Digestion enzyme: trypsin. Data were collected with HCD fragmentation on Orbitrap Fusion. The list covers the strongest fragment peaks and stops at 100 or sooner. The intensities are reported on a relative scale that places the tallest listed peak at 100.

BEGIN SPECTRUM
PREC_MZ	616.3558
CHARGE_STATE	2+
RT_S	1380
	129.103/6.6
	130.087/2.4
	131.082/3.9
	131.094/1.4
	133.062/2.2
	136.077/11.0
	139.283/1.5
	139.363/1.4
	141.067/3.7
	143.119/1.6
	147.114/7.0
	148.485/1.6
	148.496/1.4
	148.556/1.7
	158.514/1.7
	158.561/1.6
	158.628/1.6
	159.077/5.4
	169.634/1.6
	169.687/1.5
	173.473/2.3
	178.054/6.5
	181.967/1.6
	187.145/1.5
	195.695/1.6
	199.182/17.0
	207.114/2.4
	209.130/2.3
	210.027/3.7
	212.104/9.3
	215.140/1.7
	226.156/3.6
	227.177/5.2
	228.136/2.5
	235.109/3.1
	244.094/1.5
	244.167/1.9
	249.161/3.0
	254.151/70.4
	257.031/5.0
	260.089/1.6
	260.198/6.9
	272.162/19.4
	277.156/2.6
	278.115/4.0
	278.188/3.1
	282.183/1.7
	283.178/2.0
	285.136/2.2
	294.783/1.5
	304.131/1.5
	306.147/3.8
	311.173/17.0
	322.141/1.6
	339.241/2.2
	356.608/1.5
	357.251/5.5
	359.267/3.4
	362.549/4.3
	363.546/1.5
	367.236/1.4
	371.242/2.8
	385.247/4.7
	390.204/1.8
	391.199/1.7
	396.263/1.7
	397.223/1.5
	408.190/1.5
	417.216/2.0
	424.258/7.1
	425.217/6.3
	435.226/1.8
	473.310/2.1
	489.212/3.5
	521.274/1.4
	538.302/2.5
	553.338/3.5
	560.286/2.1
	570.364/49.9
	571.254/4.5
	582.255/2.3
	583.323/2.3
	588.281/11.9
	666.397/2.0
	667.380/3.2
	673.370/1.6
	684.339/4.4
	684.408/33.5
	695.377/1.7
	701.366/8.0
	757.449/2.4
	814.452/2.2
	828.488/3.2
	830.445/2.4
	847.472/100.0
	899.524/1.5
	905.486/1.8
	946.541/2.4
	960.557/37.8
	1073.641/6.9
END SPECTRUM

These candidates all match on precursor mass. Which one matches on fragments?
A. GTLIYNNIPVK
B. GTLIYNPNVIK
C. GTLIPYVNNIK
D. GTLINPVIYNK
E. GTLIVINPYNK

B

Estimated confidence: 99%
Explained peaks:
mz,ion
147.11,y1
260.20,y2
359.27,y3
473.31,y4
570.36,y5
684.41,y6
847.47,y7
960.56,y8
1073.64,y9
159.08,b2
272.16,b3
385.25,b4
129.10,y1-H2O
130.09,y1-NH3
553.34,y5-NH3
667.38,y6-NH3
830.45,y7-NH3
141.07,b2-H2O
254.15,b3-H2O
367.24,b4-H2O
131.08,a2
244.17,a3
357.25,a4
187.15,TL-CO internal
199.18,LI-CO internal
212.10,NP internal
215.14,TL internal
227.18,LI internal
249.16,IY-CO internal
277.16,IY internal
278.12,YN internal
311.17,PNV internal
391.20,IYN internal
424.26,PNVI internal
425.22,NPNV internal
489.21,YNPN internal
136.08,imm(Y)